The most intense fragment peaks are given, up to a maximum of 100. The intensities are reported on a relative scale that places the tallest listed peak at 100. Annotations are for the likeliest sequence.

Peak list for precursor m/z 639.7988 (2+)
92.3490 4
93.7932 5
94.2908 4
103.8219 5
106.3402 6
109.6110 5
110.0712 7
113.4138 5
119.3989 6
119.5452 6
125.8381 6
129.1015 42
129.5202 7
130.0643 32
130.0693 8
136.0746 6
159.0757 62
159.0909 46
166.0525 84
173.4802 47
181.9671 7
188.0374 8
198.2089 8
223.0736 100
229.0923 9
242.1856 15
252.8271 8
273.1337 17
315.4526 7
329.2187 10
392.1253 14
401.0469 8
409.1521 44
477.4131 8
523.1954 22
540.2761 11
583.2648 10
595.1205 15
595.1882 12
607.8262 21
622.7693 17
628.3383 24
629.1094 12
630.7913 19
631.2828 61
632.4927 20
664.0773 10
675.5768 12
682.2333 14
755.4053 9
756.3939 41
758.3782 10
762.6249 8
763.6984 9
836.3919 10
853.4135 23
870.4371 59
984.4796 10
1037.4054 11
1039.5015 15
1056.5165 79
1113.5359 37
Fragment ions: 166.0525 y1+; 223.0736 y2+; 409.1521 y3+; 523.1954 y4+; 1037.4054 y9+; 242.1856 b2+; 329.2187 b3+; 628.3383 b6+; 756.3939 b7+; 870.4371 b8+; 1056.5165 b9+; 1113.5359 b10+; 159.0757 y2-CH4SO+; 540.2761 b5-NH3+; 853.4135 b8-NH3+; 630.7913 parent-H2O++; 631.2828 parent-NH3++; 229.0923 int(NN); 159.0909 Imm-W
Rank 1: KLSNNAQNWGM[+15.9949]
Confidence in the match: high
Not ruled out: none found
Modified residues: oxidation on M11 | Mass error: +0.6 ppm | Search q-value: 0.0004 | Protein: Bifunctional 3'-phosphoadenosine 5'-phosphosulfate synthase 1 (PAPSS1, O43252) | Protein positions: 12-22 | Taxon: Homo sapiens | Neutral mass: 1277.583 Da | Residues the ladder does not order: K1-L2, N4-A6

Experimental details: Taxon: Homo sapiens. Sample conditions: run type: fraction series; strain: SK-N-MC expressing HLA-A*02:01; material: cells; health: Ewing sarcoma; treatment: interferon gamma; dose: 100 IU/mL; time: 24 h; extract: HLA class I peptides (bb7.2 immunoprecipitation); fraction: 7. A protease was not used on the sample before the peptides were measured. Recorded with HCD fragmentation (instrument: Orbitrap Fusion).